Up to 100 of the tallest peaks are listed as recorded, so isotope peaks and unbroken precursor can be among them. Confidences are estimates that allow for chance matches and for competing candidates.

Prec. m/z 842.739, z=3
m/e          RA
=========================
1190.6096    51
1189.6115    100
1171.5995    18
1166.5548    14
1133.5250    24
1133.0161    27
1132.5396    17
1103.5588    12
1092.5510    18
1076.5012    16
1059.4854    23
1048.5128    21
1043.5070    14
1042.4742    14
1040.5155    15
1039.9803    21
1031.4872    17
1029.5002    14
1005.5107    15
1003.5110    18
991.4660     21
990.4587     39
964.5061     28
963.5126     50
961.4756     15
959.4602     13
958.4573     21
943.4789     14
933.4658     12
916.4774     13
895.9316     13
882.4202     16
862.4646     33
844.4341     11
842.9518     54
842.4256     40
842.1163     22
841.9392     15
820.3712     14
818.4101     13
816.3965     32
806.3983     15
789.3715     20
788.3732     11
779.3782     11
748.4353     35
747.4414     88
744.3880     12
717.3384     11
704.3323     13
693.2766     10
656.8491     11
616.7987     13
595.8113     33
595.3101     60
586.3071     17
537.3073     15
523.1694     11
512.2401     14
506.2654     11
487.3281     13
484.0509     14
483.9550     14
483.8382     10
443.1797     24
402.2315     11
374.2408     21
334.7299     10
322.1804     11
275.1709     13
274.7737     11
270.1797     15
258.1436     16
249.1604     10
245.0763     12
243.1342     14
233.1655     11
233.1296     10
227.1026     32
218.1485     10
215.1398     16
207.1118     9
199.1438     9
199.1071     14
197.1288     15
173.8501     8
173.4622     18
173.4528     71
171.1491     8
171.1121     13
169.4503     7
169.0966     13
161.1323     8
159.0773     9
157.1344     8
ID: GIVNGIDYDEFNPETDPYIVQK (prob. 99%)
Monoisotopic mass: 2525.1962 Da
Intensity explained: 36%
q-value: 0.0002
From protein: Glycogen synthase (glgA, A0ABV1DE73)
Protein's organism: Enterocloster hominis
Stretches of unproven order: G1-I2, N4-G5, I6-E10, F11-N12, P17-Y18, Q21-K22
Peak assignments:
ion	m/z
b2	171.1121
y2-17	258.1436
b3	270.1797
y2	275.1709
y3	374.2408
int(PETD)	443.1797
y4	487.3281
int(DYDE)	523.1694
b6-17	537.3073
y10-18^2+	586.3071
y10^2+	595.3101
y10^2+ isotope	595.8113
y12-17^2+	717.3384
y6	747.4414
y7	862.4646
y8	963.5126
y17^2+	1043.5070
b10-17	1059.4854
b10	1076.5012
y9	1092.5510
y10-18	1171.5995
y10	1189.6115
y10 isotope	1190.6096

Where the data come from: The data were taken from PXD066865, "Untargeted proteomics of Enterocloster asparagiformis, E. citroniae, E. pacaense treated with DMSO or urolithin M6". Sample details: material: cell lysate; treatment: vehicle (DMSO); time: 4 h. The protease here was trypsin. Mass spectrometer used: Orbitrap Fusion.